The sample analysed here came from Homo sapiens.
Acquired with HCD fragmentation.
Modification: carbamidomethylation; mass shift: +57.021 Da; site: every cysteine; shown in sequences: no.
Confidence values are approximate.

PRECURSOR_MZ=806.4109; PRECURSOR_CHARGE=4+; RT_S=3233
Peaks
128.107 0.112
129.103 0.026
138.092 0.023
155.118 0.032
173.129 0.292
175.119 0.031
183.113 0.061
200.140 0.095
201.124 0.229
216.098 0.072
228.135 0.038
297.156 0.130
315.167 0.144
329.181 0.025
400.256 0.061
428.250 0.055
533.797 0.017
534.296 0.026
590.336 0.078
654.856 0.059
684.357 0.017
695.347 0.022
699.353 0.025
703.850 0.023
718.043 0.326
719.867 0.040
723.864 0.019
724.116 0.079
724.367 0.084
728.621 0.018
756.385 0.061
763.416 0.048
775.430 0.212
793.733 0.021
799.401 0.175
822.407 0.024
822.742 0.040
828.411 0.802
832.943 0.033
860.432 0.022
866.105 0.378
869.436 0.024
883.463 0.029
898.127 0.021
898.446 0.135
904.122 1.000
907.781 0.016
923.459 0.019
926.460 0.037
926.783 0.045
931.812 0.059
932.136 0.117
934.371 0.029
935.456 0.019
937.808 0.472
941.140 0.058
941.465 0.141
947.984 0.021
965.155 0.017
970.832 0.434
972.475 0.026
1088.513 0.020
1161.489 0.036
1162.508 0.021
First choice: [Carbamyl]-IRVTNLSEDTRETDLQELFRPFGSISR [90%]
Mods: carbamylation on the N-terminus
Matched intensity: 78%
Bonds covered: 18 of 26
Source protein: Eukaryotic translation initiation factor 3 subunit G (EIF3G, O75821)
Residues: 241-267
Measured neutral mass: 3221.614 Da
Residues whose order the peaks leave open: I1-R2, L15-Q16, F19-R20, P21-S26
Annotation:
129.103: a1
173.129: internal VT-CO
175.119: y1
183.113: internal VT-H2O
200.140: internal NL-CO
201.124: internal VT
216.098: internal TN
228.135: internal NL
297.156: internal VTN-H2O
315.167: internal VTN
329.181: internal TNL
428.250: internal VTNL
533.797: y9^2
590.336: y10^2
654.856: y11^2
684.357: y17^3
718.043: y18^3
756.385: y19^3
763.416: y7
775.430: y13^2
799.401: y20^3
828.411: y21^3
832.943: y14^2
866.105: y22^3
883.463: y15^2
904.122: y23^3
937.808: y24^3
947.984: y16^2
970.832: y25^3